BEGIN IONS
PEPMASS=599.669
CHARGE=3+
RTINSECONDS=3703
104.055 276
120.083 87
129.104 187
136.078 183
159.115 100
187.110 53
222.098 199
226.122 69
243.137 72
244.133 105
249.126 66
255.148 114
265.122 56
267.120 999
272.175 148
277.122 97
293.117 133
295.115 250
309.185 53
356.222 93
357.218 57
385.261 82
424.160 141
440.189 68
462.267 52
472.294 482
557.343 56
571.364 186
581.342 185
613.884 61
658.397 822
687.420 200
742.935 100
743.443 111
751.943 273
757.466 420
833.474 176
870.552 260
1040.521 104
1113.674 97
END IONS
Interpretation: MYEFLDKLVSVSLPR
ID confidence: 99%
PTMs: none; Explained intensity: 87%; Observed mass: 1795.985 Da; Stretches of unproven order: D6-K7, P14-R15
Peak identities: 104.055 (imm(M)), 120.083 (imm(F)), 136.078 (imm(Y)), 159.115 (int(VS-28)), 187.110 (int(VS)), 244.133 (int(DK)), 249.126 (int(EF-28)), 255.148 (y2-17), 265.122 (int(YE-28)), 267.120 (a2), 272.175 (y2), 277.122 (int(EF)), 293.117 (int(YE)), 295.115 (b2), 357.218 (int(LDK)), 385.261 (y3), 424.160 (b3), 440.189 (int(YEF)), 472.294 (y4), 557.343 (y10^2), 571.364 (y5), 613.884 (y11^2), 658.397 (y6), 687.420 (y12^2), 742.935 (y13-18^2), 743.443 (y13-18^2 13C), 751.943 (y13^2), 757.466 (y7), 833.474 (y14^2), 870.552 (y8), 1040.521 (b8), 1113.674 (y10)

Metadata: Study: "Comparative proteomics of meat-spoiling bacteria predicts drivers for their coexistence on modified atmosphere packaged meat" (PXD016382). Sample conditions: material: bacterial cells; medium: meat simulation medium; time: exponential growth phase. enzyme=trypsin. The fragmentation method was HCD, and the measurements were made on Q Exactive HF-X.